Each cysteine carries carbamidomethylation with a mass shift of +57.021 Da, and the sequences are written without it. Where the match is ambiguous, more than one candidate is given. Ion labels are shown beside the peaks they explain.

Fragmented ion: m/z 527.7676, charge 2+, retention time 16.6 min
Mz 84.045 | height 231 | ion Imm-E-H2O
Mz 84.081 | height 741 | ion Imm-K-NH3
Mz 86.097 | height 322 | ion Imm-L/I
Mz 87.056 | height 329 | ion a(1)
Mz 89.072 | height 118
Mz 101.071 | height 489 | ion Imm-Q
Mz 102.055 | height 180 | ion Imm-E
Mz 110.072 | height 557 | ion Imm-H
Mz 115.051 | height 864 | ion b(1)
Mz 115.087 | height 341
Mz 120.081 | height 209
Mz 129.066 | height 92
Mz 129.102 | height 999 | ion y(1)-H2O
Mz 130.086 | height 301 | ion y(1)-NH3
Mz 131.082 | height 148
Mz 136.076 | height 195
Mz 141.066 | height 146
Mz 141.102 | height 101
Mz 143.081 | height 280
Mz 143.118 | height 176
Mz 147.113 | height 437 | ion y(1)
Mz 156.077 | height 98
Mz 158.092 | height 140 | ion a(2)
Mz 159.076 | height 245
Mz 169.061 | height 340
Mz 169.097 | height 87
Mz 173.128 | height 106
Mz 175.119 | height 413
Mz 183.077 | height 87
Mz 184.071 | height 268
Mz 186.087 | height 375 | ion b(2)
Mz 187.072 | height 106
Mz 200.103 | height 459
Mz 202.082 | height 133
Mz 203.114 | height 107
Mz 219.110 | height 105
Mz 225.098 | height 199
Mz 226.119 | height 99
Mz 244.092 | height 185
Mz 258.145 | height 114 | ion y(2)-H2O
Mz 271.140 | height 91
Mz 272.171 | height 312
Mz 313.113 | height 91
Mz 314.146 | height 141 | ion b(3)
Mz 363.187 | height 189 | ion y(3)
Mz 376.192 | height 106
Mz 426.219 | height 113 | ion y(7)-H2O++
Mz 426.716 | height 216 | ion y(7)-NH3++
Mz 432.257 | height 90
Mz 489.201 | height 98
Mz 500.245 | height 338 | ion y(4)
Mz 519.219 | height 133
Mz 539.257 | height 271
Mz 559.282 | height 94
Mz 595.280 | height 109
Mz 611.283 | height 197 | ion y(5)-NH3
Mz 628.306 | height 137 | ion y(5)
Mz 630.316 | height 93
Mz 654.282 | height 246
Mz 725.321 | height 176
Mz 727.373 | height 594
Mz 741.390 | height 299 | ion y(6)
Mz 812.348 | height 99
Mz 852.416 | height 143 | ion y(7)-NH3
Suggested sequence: (carb)-AAQLQHSEK, firm, 99%
Modified residues: carbamylation on the N-terminus | Chemical formula: C43H71N15O16 | Theoretical neutral mass: 1053.5203 Da | Precursor error: +0.3 ppm | Protein: Coiled-coil domain-containing protein 6 (CCDC6, Q16204) | Location: 278-286 | Organism: Homo sapiens

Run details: The biological material was derived from Homo sapiens. Sample conditions: material: lung tissue; clinical group: lung squamous cell carcinoma tumor; method: label-free LC-MS/MS, Q Exactive, basic reversed-phase fractionation; fraction: bRPLC fraction 06. Proteins were proteolysed with trypsin. MS2 fragmentation method: HCD.